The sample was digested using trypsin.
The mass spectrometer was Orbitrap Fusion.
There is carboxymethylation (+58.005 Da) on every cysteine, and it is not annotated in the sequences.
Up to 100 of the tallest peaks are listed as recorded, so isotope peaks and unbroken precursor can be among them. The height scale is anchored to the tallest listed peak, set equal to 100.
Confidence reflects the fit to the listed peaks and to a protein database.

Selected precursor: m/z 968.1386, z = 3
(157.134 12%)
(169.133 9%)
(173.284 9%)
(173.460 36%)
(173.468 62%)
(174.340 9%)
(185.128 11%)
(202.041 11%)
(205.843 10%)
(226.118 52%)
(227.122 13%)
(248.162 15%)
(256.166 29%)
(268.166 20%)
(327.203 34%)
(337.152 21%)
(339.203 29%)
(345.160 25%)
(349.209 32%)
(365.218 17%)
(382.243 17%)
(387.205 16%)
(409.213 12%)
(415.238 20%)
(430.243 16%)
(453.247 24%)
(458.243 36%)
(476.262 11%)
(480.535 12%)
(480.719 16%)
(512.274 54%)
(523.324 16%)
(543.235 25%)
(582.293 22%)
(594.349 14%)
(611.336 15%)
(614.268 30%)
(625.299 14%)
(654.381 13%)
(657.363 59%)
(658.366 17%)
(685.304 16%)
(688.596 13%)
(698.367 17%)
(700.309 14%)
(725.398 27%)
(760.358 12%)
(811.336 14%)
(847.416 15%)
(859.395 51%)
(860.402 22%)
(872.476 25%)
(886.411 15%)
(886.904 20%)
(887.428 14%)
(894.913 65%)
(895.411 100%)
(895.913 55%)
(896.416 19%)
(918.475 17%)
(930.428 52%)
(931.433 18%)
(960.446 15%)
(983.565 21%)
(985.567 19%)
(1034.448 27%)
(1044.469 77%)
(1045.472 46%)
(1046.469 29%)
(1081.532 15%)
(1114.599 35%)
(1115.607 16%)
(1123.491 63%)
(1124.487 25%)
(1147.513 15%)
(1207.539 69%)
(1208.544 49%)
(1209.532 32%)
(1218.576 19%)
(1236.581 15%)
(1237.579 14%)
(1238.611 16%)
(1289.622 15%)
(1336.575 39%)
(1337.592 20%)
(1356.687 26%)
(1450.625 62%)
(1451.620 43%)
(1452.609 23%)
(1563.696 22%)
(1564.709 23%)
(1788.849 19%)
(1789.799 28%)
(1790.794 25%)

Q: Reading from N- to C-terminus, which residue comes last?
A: K, that is, lysine.

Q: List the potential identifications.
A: LAAAMPVAFLEPQLNEYNACSVYTTK
How sure: 0.99

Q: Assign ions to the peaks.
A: a2 157.13 | b2 185.13 | internal-PQ 226.12 | internal-PQ M+1 227.12 | y2 248.16 | b3 256.17 | internal-PVA 268.17 | b4 327.20 | internal-PQL 339.20 | internal-AAAM 345.16 | y3 349.21 | internal-PVAF 415.24 | internal-PQLN 453.25 | b5 458.24 | y4 512.27 | internal-PQLNE 582.29 | y5 611.34 | internal-PVAFLE 657.36 | internal-PVAFLE M+1 658.37 | y6 698.37 | b8 725.40 | y7 859.40 | y7 M+1 860.40 | b9 872.48 | y15-NH3^2 886.41 | y15^2 894.91 | y15^2 M+1 895.41 | y15^2 M+2 895.91 | y15^2 M+3 896.42 | y8 930.43 | y8 M+1 931.43 | b10 985.57 | y9 1044.47 | y9 M+1 1045.47 | y9 M+2 1046.47 | b11 1114.60 | b11 M+1 1115.61 | y10 1207.54 | y10 M+1 1208.54 | y11 1336.58 | y12 1450.63 | y12 M+1 1451.62 | y13 1563.70 | y13 M+1 1564.71 | y15 1788.85

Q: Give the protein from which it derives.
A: Ryanodine receptor 1 (RYR1, P16960), residues 3198 to 3223 (other genes whose proteins hold it: 12).

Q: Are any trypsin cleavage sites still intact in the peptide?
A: The peptide contains none.

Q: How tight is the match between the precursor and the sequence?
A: Referenced to the computed m/z of 968.1382, the error is +0.4 ppm.

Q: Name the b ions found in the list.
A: b2, b3, b4, b5, b8, b9, b10 and b11.